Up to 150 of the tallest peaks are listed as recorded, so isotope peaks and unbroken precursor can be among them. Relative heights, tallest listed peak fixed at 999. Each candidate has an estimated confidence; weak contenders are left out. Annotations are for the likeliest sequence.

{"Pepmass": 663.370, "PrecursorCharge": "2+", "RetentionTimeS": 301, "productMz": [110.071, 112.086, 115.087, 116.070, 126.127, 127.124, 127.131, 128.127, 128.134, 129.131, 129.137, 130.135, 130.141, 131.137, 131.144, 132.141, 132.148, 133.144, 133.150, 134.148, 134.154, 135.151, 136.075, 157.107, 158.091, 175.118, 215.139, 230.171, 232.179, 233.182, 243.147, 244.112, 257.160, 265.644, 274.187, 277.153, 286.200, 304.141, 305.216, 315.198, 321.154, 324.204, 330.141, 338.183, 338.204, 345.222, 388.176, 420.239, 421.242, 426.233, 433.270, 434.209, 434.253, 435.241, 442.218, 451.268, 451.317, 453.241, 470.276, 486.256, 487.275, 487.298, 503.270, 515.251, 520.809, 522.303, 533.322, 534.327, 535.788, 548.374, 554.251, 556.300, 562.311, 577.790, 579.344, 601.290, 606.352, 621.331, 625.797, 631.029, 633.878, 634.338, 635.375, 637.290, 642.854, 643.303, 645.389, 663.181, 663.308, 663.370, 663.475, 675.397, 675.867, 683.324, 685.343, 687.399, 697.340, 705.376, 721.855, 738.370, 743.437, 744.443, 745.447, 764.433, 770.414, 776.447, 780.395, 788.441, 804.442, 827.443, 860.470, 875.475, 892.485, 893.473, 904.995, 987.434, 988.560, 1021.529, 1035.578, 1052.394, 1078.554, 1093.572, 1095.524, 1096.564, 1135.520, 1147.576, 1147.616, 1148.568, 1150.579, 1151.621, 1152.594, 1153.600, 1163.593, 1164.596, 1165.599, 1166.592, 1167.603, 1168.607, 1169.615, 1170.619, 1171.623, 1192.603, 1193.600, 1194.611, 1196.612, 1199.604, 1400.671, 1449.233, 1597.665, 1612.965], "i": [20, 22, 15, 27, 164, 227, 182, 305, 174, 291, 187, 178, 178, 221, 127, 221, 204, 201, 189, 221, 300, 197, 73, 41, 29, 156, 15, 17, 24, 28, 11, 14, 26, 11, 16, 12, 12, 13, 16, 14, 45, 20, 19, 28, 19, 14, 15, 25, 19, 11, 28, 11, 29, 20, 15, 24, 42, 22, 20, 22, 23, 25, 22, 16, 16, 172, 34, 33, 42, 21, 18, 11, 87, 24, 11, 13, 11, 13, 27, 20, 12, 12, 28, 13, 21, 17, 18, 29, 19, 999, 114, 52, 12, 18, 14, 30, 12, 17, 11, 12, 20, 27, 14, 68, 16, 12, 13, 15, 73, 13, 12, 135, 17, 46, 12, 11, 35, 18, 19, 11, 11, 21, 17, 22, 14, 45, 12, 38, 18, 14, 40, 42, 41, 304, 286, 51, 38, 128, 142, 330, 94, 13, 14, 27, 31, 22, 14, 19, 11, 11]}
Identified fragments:
y1 +R 175.118
y2 +Y 338.183
y3 +L 451.268
y4 +A 522.303
y6 +IE 764.433
y7 +E 893.473
b1 +[+304.2071]-Q 433.270
b2 +E 562.311
b3 +I 675.397
b4 +E 804.442
b5 +A 875.475
b6 +L 988.560
b7 +Y 1151.621
y1-H2O 157.107
y1-NH3 158.091
y2-NH3 321.154
a4 776.447
parent 2+ 663.370
Imm-R-NH3 112.086
Imm-Y 136.075
tag ion 305.216
reporter 126.127
reporter 127.124
reporter 127.131
reporter 128.127
reporter 128.134
reporter 129.131
reporter 129.137
reporter 130.135
reporter 130.141
reporter 131.137
reporter 131.144
reporter 132.141
reporter 132.148
reporter 133.144
reporter 133.150
reporter 134.148
reporter 134.154
reporter 135.151
Top candidate: [+304.2071]-QEIEALYR [99%]
Modified residues: a TMTpro tag on the N-terminus; Calculated mass: 1324.7312 Da; Explained intensity: 63%; Cleavages seen: 7 of 7; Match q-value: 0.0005; Source protein: Serine/threonine-protein kinase WNK2 (WNK2, Q9Y3S1); Location: 1954-1961; Taxon: Homo sapiens; Precursor neutral mass: 1324.725 Da; Residues the ladder does not order: none

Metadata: Organism of origin: Homo sapiens. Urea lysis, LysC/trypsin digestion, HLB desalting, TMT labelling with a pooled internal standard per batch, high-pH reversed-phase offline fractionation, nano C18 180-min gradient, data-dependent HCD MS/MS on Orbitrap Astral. Recorded for this sample: run type: fraction series; material: spinal cord tissue; extract: high-pH reversed-phase peptide fraction; fraction: 60. Protein digestion was performed with trypsin. Measured on Orbitrap Astral (HCD).